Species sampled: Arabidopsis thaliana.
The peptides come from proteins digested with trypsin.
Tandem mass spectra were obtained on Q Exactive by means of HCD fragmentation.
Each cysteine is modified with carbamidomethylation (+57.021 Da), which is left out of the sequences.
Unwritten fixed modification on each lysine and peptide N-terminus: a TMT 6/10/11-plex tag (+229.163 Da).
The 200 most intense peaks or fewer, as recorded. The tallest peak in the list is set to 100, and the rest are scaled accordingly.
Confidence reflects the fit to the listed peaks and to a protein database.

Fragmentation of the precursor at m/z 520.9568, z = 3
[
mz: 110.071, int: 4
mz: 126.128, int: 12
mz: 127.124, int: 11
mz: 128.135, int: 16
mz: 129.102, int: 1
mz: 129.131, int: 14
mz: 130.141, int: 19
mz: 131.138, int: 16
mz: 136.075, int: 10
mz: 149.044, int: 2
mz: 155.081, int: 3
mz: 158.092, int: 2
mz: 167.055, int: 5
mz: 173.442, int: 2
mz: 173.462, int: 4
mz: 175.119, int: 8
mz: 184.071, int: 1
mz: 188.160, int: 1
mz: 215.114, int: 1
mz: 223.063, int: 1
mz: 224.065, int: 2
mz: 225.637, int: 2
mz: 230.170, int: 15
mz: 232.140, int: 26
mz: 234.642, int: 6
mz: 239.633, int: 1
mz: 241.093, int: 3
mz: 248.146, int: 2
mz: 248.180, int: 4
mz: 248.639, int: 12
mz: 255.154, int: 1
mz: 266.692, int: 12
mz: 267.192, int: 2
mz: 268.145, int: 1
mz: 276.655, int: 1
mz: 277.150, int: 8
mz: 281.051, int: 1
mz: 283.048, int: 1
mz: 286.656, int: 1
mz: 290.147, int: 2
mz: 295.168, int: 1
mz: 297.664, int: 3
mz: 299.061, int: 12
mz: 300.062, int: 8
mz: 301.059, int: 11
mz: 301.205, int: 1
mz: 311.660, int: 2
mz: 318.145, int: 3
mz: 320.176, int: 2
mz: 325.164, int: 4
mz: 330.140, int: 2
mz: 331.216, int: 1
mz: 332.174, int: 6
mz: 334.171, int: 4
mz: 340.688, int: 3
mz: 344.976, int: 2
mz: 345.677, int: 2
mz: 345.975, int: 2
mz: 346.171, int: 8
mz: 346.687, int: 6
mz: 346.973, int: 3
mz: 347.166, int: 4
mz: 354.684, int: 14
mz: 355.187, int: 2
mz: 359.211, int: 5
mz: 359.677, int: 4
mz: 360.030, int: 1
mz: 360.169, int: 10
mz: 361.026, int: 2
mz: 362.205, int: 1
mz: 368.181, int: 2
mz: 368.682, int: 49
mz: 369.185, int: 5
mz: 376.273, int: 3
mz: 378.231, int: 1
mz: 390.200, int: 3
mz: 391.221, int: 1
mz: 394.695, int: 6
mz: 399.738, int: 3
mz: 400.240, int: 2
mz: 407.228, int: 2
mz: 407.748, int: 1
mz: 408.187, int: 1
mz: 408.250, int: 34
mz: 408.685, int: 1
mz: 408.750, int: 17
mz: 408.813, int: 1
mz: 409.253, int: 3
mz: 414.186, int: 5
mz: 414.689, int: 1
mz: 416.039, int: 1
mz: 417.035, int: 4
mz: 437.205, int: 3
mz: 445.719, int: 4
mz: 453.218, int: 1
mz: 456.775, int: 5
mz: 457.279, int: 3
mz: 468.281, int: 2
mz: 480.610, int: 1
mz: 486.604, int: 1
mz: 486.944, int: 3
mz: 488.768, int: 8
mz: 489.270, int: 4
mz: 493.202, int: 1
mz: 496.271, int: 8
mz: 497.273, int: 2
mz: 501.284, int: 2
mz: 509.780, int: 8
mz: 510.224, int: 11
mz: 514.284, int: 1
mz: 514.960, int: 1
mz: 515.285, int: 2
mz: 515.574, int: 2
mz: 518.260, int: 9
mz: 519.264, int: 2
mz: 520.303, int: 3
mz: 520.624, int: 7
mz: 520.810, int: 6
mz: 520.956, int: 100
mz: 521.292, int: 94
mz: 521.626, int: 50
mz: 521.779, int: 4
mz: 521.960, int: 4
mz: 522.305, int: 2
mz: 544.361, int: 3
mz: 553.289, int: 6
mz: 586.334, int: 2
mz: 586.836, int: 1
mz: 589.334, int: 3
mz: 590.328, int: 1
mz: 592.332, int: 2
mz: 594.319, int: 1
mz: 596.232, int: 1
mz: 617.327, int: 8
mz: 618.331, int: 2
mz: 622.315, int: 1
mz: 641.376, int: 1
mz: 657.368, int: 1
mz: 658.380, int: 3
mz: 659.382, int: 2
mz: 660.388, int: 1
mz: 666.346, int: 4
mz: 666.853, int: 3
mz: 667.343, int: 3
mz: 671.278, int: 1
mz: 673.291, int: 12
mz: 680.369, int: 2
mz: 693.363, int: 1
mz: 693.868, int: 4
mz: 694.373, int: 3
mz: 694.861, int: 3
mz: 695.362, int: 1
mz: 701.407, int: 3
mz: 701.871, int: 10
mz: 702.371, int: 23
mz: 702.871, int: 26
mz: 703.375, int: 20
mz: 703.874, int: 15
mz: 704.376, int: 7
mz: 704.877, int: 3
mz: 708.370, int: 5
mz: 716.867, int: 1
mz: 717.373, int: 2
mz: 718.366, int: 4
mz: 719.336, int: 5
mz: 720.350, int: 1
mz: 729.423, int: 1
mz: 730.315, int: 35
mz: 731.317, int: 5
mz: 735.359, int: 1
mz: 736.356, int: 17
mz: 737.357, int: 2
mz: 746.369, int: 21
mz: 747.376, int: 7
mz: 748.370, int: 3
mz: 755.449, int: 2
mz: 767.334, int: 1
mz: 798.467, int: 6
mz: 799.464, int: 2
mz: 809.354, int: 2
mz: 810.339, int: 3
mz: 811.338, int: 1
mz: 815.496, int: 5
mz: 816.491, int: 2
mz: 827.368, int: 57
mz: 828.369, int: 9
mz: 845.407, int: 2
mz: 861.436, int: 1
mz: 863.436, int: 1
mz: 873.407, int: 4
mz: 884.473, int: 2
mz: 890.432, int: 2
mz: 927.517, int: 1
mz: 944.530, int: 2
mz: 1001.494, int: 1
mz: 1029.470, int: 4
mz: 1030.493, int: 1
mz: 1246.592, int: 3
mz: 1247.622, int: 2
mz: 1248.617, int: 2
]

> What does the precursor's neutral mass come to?
The neutral mass is 1559.849 Da, from (m/z − 1.00728) × 3.

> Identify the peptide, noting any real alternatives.
1. CQVEPGEKR, secure

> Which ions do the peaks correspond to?
126.13 -> reporter | 127.12 -> reporter | 128.14 -> reporter | 129.13 -> reporter | 130.14 -> reporter | 131.14 -> reporter | 158.09 -> y1-NH3 | 175.12 -> y1 | 230.17 -> intact tag | 266.69 -> y2 2+ | 267.19 -> y2 2+ M+1 | 331.22 -> y3 2+ | 362.21 -> a1 | 390.20 -> b1 | 399.74 -> y5-NH3 2+ | 400.24 -> y5-NH3 2+ M+1 | 408.25 -> y5 2+ | 408.75 -> y5 2+ M+1 | 409.25 -> y5 2+ M+2 | 515.29 -> precursor-NH3 3+ | 518.26 -> b2 | 519.26 -> b2 M+1 | 520.96 -> precursor 3+ | 521.29 -> precursor 3+ M+1 | 521.63 -> precursor 3+ M+2 | 521.96 -> precursor 3+ M+3 | 586.33 -> y8 2+ | 586.84 -> y8 2+ M+1 | 589.33 -> a3 | 617.33 -> b3 | 618.33 -> b3 M+1 | 693.87 -> b8 2+ | 694.37 -> b8 2+ M+1 | 701.41 -> y4-NH3 | 746.37 -> b4 | 747.38 -> b4 M+1 | 798.47 -> y5-NH3 | 799.46 -> y5-NH3 M+1 | 815.50 -> y5 | 944.53 -> y6

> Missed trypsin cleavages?
It contains 1, located after K8.